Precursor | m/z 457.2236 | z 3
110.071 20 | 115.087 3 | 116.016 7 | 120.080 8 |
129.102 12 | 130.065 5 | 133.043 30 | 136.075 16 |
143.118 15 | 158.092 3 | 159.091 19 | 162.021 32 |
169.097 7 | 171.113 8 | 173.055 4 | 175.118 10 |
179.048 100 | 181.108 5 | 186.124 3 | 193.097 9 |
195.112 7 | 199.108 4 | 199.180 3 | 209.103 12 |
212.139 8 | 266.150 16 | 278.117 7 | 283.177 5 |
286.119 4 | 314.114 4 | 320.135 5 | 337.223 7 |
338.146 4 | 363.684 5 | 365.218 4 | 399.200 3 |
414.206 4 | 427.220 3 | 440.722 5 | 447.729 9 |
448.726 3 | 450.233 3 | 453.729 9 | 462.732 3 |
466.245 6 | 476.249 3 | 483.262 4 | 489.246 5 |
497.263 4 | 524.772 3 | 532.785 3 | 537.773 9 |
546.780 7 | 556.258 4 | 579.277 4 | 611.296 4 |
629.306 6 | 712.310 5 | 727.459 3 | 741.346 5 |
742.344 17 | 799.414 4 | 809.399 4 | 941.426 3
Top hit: HAEKYPTPPAVC[Carbamidomethyl]
Assignment confidence: 0.99
Modified residues: carbamidomethylation on C12; Formula: C61H92N16O18S; Theoretical neutral mass: 1368.6496 Da; Share of listed intensity explained: 57%; Bond coverage: 9 of 11; Termini: one end was not made by the enzyme; Residues whose order the peaks leave open: H1-A2, P9-A10
Ion assignments: {"110.071": "Imm-H", "133.043": "Imm-C(cam)", "136.075": "Imm-Y", "143.118": "int. AV-CO", "169.097": "int. PA", "171.113": "int. AV", "179.048": "y1+", "181.108": "a2+", "195.112": "int. PP", "199.108": "int. PT", "209.103": "b2+", "266.150": "int. PPA", "278.117": "y2+", "320.135": "b3-H2O+", "338.146": "b3+", "363.684": "b6++", "365.218": "int. PPAV", "414.206": "b7++", "453.729": "b8-H2O++", "462.732": "b8++", "466.245": "b4+", "537.773": "b10-H2O++", "546.780": "b10++", "611.296": "b5-H2O+", "629.306": "b5+", "809.399": "b7-H2O+"}

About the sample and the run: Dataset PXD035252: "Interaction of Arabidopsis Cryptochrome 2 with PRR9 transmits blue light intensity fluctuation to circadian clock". Biological source: Arabidopsis thaliana. Sample details: genotype: PRR9:PRR9-GFP transgenic; material: seedlings; treatment: blue light 40 µmol m-2 s-1; time: 5 h blue light from ZT0 (ZT5); medium: MS medium with 3% sucrose; extract: GFP-Trap immunoprecipitation of PRR9-GFP, on-bead trypsin digest. Enzyme used for proteolysis: trypsin. Mass spectrometer Orbitrap Fusion Lumos, fragmentation HCD.